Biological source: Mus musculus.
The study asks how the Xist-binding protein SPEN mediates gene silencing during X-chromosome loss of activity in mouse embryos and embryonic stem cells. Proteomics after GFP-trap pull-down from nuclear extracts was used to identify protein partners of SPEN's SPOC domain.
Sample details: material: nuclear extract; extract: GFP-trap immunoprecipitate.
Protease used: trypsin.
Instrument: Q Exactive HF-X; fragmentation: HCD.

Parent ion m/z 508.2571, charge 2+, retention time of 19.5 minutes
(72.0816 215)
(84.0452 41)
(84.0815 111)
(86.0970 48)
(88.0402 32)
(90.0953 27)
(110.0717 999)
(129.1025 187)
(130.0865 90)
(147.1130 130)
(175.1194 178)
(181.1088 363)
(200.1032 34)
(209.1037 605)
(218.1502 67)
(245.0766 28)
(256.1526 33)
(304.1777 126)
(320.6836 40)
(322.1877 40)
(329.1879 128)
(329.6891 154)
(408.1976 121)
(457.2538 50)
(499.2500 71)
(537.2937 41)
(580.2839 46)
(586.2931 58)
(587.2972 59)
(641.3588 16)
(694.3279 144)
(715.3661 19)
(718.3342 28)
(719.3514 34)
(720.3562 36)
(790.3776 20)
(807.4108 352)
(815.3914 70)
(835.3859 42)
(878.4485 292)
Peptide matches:
#1 HALNYNQR (confidence 0.99)
Modified residues: none; Formula: C43H66N16O13; Precursor error: +0.1 ppm; Intensity explained: 64%; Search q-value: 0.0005; Protein: Structural maintenance of chromosomes protein 6 (Smc6, Q924W5); Location: 463-470; Observed mass: 1014.500 Da; Order taken from the database: Y5-Q7
Interpreted peaks:
175.1194 → y1
580.2839 → y4
694.3279 → y5
807.4108 → y6
878.4485 → y7
209.1037 → b2
322.1877 → b3
790.3776 → y6-NH3
304.1777 → b3-H2O
181.1088 → a2
499.2500 → precursor-H2O^2
84.0452 → immonium Q-NH3
86.0970 → immonium L/I
110.0717 → immonium H